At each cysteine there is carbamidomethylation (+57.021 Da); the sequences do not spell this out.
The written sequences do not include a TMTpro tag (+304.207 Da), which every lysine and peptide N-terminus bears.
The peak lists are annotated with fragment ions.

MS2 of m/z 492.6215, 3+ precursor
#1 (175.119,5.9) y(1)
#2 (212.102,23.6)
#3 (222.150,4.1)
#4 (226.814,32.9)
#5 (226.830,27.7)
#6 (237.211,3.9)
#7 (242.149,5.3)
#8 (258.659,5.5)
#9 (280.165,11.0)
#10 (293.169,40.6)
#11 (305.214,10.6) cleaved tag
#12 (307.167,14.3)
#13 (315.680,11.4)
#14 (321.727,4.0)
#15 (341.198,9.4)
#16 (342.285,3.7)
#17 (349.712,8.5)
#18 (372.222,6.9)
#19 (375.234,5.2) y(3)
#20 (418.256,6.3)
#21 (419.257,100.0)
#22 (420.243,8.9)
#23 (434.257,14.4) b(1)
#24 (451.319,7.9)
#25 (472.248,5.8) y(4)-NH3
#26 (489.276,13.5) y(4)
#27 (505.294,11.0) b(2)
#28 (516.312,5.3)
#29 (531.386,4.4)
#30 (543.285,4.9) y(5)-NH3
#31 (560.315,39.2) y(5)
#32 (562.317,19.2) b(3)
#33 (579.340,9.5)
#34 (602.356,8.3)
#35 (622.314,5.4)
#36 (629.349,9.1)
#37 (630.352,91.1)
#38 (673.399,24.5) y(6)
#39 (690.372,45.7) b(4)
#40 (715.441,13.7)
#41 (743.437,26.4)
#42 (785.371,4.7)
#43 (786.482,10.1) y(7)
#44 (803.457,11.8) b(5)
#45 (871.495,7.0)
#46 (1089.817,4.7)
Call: EAGQLLANSLR - 99%
Modified residues: only the fixed ones | Calculated monoisotopic mass: 1474.8428 Da | Precursor error: -0.1 ppm | Bonds covered: 9 of 10 | Source protein: Uncharacterized protein (Bd3599, Q6MHF0)

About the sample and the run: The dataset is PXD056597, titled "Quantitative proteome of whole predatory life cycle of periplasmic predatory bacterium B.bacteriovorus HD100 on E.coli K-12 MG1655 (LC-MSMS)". The biological source of the sample is Bdellovibrio bacteriovorus HD100. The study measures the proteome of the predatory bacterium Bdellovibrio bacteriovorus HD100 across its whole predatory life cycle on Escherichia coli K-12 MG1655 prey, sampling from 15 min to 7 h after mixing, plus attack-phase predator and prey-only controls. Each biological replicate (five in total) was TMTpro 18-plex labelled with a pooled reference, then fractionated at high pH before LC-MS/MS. Conditions of this sample: strain: HD100 and K-12 MG1655; material: cell pellet; genotype: wild type; medium: Ca/HEPES buffer. Peptides were generated by digestion with trypsin. Instrument of acquisition: Orbitrap Fusion Lumos.